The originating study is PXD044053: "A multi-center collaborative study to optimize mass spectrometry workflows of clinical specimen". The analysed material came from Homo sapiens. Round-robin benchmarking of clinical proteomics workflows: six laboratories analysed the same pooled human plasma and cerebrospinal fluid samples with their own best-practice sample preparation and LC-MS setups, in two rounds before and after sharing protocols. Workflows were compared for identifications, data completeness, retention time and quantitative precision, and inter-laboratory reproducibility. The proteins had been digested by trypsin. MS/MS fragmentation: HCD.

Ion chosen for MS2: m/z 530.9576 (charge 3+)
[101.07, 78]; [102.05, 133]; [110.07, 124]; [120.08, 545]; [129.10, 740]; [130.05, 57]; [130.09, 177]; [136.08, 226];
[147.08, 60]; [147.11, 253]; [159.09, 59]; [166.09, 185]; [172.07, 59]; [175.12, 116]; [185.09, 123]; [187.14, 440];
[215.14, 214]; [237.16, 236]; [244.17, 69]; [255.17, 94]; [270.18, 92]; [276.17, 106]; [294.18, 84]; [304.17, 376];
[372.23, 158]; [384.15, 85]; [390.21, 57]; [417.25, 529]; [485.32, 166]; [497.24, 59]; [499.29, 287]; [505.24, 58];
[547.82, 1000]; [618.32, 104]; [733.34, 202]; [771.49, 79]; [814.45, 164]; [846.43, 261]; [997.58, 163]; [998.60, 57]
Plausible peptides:
  DPNGLPPEAQK(+57.02)IVR [0.35]
Precursor neutral mass: 1589.851 Da
Assignments: [(101.07, "imm(Q)"), (102.05, "imm(E)"), (175.12, "y1"), (185.09, "a2"), (384.15, "b4"), (497.24, "b5"), (499.29, "y8^2"), (547.82, "y9^2"), (771.49, "y6"), (997.58, "y8")]